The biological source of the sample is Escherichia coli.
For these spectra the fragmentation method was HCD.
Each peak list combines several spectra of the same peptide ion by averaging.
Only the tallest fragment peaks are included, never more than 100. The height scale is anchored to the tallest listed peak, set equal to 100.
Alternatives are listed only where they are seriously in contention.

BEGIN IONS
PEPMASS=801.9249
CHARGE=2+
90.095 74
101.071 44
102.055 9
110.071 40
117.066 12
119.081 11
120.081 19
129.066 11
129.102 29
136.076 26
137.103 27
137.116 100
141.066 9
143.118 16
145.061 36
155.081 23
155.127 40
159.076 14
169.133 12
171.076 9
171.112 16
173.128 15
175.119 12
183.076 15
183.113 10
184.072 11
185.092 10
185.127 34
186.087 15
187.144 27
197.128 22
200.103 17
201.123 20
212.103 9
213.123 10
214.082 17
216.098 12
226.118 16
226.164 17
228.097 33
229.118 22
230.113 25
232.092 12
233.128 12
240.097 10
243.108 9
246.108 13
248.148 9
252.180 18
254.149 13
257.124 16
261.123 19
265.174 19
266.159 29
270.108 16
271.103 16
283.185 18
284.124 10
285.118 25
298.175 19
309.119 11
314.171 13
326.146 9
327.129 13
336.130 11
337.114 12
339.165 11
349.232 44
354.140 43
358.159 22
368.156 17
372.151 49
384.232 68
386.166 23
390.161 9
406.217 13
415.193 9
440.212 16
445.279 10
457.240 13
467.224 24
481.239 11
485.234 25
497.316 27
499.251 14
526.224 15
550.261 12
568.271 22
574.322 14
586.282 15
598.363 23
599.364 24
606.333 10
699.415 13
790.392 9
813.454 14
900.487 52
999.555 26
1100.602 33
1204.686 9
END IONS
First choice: SGSGTLTVSNTTLTQK[+8.0142] (confidence 99%)
Mods: a heavy SILAC label on K16
Monoisotopic mass: 1601.8352 Da
Explained intensity: 37%
Bonds covered: 13 of 15
Species: Escherichia coli
Order taken from the database: S1-G2, G4-T5
Labelled peaks: 101.071 [Imm-Q], 117.066 [a2], 137.116 [y1-H2O], 145.061 [b2], 155.127 [y1], 214.082 [b3-H2O], 228.097 [internal-SGT-H2O], 232.092 [b3], 246.108 [internal-SGT], 265.174 [y2-H2O], 266.159 [y2-NH3], 271.103 [b4-H2O], 283.185 [y2], 372.151 [b5-H2O], 384.232 [y3], 390.161 [b5], 485.234 [b6-H2O], 497.316 [y4], 586.282 [b7-H2O], 598.363 [y5], 699.415 [y6], 790.392 [b9], 813.454 [y7], 900.487 [y8], 999.555 [y9], 1100.602 [y10]